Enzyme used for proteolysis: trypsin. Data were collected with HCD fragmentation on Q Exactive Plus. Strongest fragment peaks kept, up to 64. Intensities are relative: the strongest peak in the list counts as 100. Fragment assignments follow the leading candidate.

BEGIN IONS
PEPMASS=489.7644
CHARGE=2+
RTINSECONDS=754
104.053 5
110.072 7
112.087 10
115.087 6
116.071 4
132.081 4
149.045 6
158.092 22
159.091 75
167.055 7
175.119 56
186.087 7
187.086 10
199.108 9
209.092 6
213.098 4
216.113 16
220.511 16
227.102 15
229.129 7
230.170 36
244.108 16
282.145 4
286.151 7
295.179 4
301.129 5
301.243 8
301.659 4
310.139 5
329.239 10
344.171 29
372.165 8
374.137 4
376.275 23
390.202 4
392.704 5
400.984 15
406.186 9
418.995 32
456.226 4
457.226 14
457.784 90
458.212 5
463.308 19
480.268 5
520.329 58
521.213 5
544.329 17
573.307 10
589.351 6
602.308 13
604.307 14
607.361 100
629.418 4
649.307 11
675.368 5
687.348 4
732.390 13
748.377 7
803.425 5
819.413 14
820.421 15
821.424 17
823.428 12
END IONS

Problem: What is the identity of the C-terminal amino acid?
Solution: Lysine [K].

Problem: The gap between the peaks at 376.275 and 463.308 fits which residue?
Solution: Gap: 87.033 | Match: serine (S) | Residue mass: 87.032

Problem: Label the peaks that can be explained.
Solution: 158.092: a3 | 159.091: imm(W) | 186.087: b3 | 230.170: cleaved tag | 295.179: y4-18(2+) | 301.129: internal GGW | 344.171: a4 | 372.165: b4 | 376.275: y1 | 463.308: y2 | 520.329: y3 | 589.351: y4-18 | 607.361: y4

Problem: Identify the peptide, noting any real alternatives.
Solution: AGGWSGSK[+229.1629] - 98%

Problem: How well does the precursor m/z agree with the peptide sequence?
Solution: m/z calculated: 489.7639. Resulting error: +0.9 ppm.